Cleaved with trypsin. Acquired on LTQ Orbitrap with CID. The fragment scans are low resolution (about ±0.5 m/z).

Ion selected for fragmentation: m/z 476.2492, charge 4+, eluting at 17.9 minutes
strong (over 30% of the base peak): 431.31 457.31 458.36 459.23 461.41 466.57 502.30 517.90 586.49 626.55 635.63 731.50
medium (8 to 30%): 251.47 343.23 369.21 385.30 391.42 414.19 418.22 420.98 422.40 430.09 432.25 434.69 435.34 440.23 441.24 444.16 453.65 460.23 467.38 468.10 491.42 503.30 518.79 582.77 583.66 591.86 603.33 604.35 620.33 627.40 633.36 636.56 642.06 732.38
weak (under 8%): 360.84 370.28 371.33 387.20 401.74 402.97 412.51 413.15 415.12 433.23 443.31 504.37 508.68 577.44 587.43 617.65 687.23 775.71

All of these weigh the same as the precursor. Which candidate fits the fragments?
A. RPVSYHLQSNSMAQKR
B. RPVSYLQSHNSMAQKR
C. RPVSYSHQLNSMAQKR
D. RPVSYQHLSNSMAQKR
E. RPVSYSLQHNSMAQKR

RPVSYQHLSNSMAQKR (D). Ion matches (b and y): 16 for A, 16 for B, 15 for C, 19 for D and 16 for E.

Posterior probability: 0.99
Annotated peaks:
y6 2+ 360.84
y3 431.31
y3 M+1 432.25
b7 2+ 434.69
b4 440.23
y8 2+ 461.41
b8 2+ or b13 3+ 491.42
y4 502.30
y4 M+1 503.30
y9 2+ 517.90
b10-H2O 2+ or y15 3+ 582.77
y10 2+ 586.49
b10 2+ 591.86
b5 603.33
b5 M+1 604.35
y5 633.36
b11 2+ 635.63
b6 731.50
b6 M+1 732.38